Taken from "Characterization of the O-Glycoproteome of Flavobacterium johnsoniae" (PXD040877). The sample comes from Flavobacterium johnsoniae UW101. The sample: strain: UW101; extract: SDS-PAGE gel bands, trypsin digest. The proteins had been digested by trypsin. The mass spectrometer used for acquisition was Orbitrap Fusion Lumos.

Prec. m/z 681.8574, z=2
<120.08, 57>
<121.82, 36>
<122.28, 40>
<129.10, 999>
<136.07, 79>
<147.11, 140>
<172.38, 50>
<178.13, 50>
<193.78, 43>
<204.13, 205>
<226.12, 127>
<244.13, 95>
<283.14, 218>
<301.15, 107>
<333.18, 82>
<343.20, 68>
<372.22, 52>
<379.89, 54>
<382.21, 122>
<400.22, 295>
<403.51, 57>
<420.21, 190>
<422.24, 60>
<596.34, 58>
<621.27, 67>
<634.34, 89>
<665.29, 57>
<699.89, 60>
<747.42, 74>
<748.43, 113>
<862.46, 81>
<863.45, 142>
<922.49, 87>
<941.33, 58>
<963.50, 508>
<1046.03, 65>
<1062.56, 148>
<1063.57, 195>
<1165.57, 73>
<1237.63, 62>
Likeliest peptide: GDKVTDLTLSEGK
Posterior probability: 99%
Runners-up: -
Elemental formula: C57H99N15O23
Calculated monoisotopic mass: 1361.7038 Da
Intensity explained: 71%
Backbone bonds with an ion: 9 of 12
Source protein: Hypothetical lipoprotein (Fjoh_0405, A5FMX3)
Position in protein: 84-96
Precursor neutral mass: 1361.700 Da
Order taken from the database: G1-K3, T8-L9
Explained peaks: 147.11 y1, 204.13 y2, 333.18 y3, 420.21 y4, 634.34 y6, 747.42 y7, 862.46 y8, 963.50 y9, 1062.56 y10, 301.15 b3, 400.22 b4, 129.10 y1-18, 283.14 b3-18, 382.21 b4-18, 372.22 a4, 244.13 int DK, 343.20 int DKV, 1063.57 y10 13C